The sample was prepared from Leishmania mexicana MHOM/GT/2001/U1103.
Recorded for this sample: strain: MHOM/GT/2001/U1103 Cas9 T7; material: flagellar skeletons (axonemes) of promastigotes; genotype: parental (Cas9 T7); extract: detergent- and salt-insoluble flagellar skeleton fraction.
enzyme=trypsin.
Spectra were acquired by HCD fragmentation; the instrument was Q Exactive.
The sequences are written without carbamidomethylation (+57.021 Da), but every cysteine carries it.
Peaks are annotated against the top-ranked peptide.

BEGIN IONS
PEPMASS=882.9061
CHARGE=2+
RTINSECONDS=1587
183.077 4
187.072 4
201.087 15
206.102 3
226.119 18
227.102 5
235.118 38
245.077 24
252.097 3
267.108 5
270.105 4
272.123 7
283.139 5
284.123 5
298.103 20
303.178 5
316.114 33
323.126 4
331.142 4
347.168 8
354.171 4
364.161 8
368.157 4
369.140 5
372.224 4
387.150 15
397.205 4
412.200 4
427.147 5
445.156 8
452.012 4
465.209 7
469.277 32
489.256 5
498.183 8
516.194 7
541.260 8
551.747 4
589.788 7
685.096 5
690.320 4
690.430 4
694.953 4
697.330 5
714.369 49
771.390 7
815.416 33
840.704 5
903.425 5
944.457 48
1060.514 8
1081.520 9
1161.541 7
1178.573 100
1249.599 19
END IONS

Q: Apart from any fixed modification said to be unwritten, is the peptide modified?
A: No modification to report.

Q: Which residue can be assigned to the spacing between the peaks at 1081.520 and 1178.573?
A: The spacing of 97.053 matches proline (P), whose residue mass is 97.053.

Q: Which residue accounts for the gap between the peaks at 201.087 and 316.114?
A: Peak-to-peak difference 115.027; matches aspartate (D), residue mass 115.027.

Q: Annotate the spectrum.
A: {"303.178": "y2 +QR", "489.256": "y3 +W", "714.369": "y5 +PQ", "815.416": "y6 +T", "944.457": "y7 +E", "1081.520": "y8 +H", "541.260": "y8++", "1178.573": "y9 +P", "589.788": "y9++", "1249.599": "y10 +A", "201.087": "b2 +EA", "316.114": "b3 +D", "445.156": "b4 +E", "516.194": "b5 +A", "1161.541": "y9-NH3", "183.077": "b2-H2O", "298.103": "b3-H2O", "427.147": "b4-H2O", "498.183": "b5-H2O", "187.072": "internal AD", "226.119": "internal PQ", "235.118": "internal PH", "245.077": "internal DE", "267.108": "internal HE", "272.123": "internal EAA", "364.161": "internal PHE", "368.157": "internal HET", "387.150": "internal ADEA", "412.200": "internal PQW", "465.209": "internal PHET", "690.320": "internal PHETPQ"}

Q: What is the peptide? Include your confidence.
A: EADEAAPHETPQWQR 99%

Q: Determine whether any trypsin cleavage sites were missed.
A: No, none.

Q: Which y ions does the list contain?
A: y2, y3, y5, y6, y7, y8, y9 and y10.

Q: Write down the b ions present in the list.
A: b2, b3, b4 and b5.